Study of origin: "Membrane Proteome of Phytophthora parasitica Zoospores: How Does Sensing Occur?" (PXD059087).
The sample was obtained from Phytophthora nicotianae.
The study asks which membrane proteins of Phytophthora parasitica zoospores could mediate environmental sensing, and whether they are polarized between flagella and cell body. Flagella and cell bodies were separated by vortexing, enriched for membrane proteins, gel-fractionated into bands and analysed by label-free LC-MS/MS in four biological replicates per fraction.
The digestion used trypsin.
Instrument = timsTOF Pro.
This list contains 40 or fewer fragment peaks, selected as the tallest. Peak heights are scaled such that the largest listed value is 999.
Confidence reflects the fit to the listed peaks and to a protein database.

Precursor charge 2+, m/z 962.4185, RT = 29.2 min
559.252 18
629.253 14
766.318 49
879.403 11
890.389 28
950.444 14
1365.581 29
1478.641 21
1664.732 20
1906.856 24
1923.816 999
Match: GSDWLGDQDAIHYMC(cam)R
Probability correct: 99%
Other candidates: none in contention
PTMs: carbamidomethylation on C15; Calculated mass: 1922.8040 Da; Intensity explained: 98%; Cleavages seen: 8 of 15; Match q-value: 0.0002; Neutral mass: 1922.822 Da
Interpreted peaks: precursor 1923.816; y5 766.318; y11 1365.581; y14(2+) 890.389; y12 1478.641; y13 1664.732; b5 559.252; y4 629.253; y7 950.444; y6 879.403